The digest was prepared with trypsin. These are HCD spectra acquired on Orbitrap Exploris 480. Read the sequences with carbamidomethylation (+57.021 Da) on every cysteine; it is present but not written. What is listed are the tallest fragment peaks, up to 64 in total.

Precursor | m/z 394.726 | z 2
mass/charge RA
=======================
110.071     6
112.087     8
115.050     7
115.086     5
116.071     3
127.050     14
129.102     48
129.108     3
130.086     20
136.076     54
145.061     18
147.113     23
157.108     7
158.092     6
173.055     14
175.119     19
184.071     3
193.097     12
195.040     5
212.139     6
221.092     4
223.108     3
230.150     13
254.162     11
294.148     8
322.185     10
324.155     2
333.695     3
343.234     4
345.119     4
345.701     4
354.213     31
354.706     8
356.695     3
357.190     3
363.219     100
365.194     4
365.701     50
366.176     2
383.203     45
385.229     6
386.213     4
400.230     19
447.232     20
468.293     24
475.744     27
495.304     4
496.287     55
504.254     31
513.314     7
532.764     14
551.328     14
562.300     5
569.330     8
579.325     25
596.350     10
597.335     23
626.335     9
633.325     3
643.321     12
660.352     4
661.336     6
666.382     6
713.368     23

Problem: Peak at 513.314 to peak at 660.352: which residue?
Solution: The residue mass of methionine (M) with oxidation is 147.035, which matches the gap of 147.038.

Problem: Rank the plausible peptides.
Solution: KM[Oxidation]LGPAR (confident)

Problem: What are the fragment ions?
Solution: 496.287 y(5)-NH3+; 383.203 y(4)-NH3+; 175.119 y(1)+; 400.230 y(4)+; 643.321 y(6)-NH3+; 596.350 y(6)-CH4SO+; 112.087 immonium R-NH3; 157.108 y(1)-H2O+; 513.314 y(5)+; 212.139 b(2)-CH4SO+; 158.092 y(1)-NH3+; 386.213 precursor-NH3++; 660.352 y(6)+

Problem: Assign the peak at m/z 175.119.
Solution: At m/z 175.119: y(1)+, corresponding to the last residue (R), charge 1+.